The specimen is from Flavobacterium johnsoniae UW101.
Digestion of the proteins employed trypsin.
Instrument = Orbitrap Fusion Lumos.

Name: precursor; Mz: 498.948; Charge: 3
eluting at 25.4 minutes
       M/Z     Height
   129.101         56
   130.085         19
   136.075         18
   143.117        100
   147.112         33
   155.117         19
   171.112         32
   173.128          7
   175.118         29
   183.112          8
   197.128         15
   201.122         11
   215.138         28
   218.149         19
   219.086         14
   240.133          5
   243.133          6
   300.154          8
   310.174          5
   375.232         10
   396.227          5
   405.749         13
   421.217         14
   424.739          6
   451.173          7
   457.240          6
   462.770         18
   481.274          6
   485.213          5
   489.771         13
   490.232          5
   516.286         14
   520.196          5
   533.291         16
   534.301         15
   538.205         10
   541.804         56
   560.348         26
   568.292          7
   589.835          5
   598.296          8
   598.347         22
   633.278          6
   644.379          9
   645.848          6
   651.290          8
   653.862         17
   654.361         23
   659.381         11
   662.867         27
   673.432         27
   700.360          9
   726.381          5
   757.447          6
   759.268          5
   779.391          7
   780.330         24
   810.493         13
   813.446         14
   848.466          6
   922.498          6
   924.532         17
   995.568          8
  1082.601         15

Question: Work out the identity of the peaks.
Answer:
y1: 175.12
y3: 375.23
y4: 560.35
y5: 673.43
y6: 810.49
y6^2+: 405.75
y7: 924.53
y7^2+: 462.77
y8: 995.57
y9: 1082.60
y9^2+: 541.80
y10^2+: 598.35
y11^2+: 662.87
b2: 171.11
b3: 300.15
y8-NH3^2+: 489.77
y9-NH3^2+: 533.29
y10-NH3^2+: 589.84
y11-H2O^2+: 653.86
a2: 143.12
internal IS-CO: 173.13
internal IS-H2O: 183.11
internal IS: 201.12
internal IE-CO: 215.14
internal IE: 243.13
y11-H2O^2+ M+1: 654.36

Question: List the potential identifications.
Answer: GIEISANHLK[Carbamidomethyl]SIR
Assignment confidence: good
Alternative assignments: none in contention

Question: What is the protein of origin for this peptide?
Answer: Thioesterase superfamily protein (Fjoh_4719, A5FAP6), residues 83 to 95.

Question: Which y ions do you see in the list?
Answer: y1, y3, y4, y5, y6, y7, y8, y9, y10 and y11.